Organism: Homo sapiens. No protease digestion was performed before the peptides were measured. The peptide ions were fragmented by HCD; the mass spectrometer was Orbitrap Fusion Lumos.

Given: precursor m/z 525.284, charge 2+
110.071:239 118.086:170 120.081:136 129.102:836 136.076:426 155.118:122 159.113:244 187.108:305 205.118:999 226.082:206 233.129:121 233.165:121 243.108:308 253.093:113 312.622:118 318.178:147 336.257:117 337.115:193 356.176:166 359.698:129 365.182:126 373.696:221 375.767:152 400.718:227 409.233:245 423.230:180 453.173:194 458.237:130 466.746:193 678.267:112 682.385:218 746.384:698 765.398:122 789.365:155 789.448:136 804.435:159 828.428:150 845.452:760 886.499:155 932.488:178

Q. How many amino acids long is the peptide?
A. It has 9 residues.

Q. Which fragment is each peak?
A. y1 = 118.09, y2 = 205.12, y7 = 789.45, y8 = 886.50, b6 = 746.38, b6++ = 373.70, b7 = 845.45, b7++ = 423.23, b8 = 932.49, b8++ = 466.75, y2-H2O = 187.11, b6-NH3++ = 365.18, b7-NH3 = 828.43, b8-NH3++ = 458.24, a2 = 233.13, internal PKQTQV = 682.39, immonium Y = 136.08

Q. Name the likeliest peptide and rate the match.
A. YPKQTQVSV
Estimated probability: 0.99

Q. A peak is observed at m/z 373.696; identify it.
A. What appears at m/z 373.696 is b6++, namely the first 6 residues (YPKQTQ), charge 2+.